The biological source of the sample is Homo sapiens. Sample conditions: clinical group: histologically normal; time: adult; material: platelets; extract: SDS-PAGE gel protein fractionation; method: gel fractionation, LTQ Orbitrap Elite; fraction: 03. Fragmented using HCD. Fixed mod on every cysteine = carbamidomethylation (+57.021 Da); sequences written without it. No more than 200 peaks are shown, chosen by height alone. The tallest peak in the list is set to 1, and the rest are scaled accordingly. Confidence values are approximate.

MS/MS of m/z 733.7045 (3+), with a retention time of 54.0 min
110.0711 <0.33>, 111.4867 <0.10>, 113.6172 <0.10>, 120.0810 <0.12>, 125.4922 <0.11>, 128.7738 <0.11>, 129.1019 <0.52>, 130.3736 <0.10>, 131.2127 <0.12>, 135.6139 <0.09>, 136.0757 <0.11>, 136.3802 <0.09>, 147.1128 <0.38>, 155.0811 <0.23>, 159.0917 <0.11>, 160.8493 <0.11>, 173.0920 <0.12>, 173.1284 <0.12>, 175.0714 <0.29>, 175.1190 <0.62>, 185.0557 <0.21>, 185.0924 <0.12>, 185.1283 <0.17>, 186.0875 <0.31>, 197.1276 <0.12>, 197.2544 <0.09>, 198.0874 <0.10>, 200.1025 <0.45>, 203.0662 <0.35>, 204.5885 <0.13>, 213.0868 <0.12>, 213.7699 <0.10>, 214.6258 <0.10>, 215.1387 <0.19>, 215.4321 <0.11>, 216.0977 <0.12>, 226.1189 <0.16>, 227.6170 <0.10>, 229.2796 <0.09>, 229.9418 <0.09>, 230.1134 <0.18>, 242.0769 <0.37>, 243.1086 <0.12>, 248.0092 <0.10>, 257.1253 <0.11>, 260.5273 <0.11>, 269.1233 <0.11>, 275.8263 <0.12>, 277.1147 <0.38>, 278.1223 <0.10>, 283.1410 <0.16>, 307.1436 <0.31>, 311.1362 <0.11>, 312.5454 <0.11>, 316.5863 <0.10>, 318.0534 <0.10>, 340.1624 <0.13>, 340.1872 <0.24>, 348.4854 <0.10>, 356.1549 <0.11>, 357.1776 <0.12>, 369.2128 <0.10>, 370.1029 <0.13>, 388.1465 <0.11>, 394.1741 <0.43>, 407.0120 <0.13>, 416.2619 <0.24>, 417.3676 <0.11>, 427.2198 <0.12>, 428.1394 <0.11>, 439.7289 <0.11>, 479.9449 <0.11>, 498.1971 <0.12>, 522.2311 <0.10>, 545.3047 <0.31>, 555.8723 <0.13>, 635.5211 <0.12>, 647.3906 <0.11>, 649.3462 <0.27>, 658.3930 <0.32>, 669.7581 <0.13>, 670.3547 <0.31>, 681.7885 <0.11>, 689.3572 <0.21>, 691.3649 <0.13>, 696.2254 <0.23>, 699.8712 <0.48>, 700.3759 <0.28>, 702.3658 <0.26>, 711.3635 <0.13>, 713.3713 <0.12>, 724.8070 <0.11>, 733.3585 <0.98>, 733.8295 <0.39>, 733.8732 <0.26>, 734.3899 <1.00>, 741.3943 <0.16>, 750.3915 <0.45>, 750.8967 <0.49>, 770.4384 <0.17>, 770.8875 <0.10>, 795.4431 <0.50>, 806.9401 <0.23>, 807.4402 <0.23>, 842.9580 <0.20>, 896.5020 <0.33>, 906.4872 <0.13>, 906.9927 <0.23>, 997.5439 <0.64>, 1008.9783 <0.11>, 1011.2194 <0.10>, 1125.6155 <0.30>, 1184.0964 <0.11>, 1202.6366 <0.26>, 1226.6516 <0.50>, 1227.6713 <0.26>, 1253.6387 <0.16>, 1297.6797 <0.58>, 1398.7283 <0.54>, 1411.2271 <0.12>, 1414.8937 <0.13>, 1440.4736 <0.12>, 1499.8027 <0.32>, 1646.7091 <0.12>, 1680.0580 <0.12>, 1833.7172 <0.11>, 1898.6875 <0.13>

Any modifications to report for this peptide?
No modifications to list.

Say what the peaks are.
110.0711 immonium H, 155.0811 int. TA-H2O, 173.0920 int. TA, 175.0714 a2, 175.1190 y1, 185.0557 b2-H2O, 185.1283 int. AL, 186.0875 int. GQ, 197.1276 int. LT-H2O, 200.1025 int. GAA, 203.0662 b2, 215.1387 int. LT, 230.1134 int. TQ, 242.0769 b3-H2O, 243.1086 int. GQG, 257.1253 int. QGA, 340.1624 int. TTH, 388.1465 b4, 416.2619 y3, 428.1394 b5-NH3, 498.1971 b6-H2O, 545.3047 y4, 649.3462 y11 2+, 658.3930 y5, 691.3649 y12-NH3 2+, 699.8712 y12 2+, 700.3759 y12 2+ iso1, 741.3943 y13-H2O 2+, 750.3915 y13 2+, 750.8967 y13 2+ iso1, 795.4431 y6, 806.9401 y14 2+, 807.4402 y14 2+ iso1, 896.5020 y7, 906.4872 y17 2+, 906.9927 y17 2+ iso1, 997.5439 y8, 1125.6155 y9, 1226.6516 y10, 1297.6797 y11, 1398.7283 y12, 1499.8027 y13

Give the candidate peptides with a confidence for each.
DSGQGAALTTATQTTHLELQR [99%]

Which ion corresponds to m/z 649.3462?
m/z: 649.3462 | Ion: y11 2+ | Description: the last 11 residues (ATQTTHLELQR), charge 2+

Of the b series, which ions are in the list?
b2 and b4.

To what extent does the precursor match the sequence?
Theoretical m/z = 733.7049, thus error = -0.5 ppm.